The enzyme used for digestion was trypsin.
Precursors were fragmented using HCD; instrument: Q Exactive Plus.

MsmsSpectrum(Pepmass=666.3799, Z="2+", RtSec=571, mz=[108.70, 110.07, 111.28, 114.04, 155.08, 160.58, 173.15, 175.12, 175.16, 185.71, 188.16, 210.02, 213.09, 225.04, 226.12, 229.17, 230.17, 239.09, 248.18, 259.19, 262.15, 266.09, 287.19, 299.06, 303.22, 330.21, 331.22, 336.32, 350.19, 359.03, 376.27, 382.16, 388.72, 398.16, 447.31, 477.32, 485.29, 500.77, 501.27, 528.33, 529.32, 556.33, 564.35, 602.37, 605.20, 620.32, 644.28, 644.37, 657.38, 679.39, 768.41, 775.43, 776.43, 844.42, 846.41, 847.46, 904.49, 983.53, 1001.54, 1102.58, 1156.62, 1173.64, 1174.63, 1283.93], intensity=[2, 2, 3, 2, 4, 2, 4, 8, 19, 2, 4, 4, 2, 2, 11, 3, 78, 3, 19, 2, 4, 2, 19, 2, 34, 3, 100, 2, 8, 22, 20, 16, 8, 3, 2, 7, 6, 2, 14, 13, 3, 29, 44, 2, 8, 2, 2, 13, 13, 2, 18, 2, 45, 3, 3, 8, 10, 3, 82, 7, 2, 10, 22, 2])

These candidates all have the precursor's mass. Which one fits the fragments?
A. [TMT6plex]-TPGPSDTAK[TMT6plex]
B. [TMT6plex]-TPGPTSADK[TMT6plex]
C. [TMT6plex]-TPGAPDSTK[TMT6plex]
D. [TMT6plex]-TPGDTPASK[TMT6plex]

C, [TMT6plex]-TPGAPDSTK[TMT6plex]. Matched b and y ions per candidate: 8 for A, 7 for B, 14 for C and 7 for D.

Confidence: high, 99%
Peak annotations: internal PG at 155.08; internal PD at 213.09; internal PGA at 226.12; intact tag at 230.17; a1 at 303.22; b1 at 331.22; y1 at 376.27; y5++ at 388.72; y2 at 477.32; b3 at 485.29; y8++ at 501.27; a4 at 528.33; b4 at 556.33; y3 at 564.35; prec-H2O++ at 657.38; y4 at 679.39; b6 at 768.41; y5 at 776.43; y6 at 847.46; y7 at 904.49; y8-H2O at 983.53; y8 at 1001.54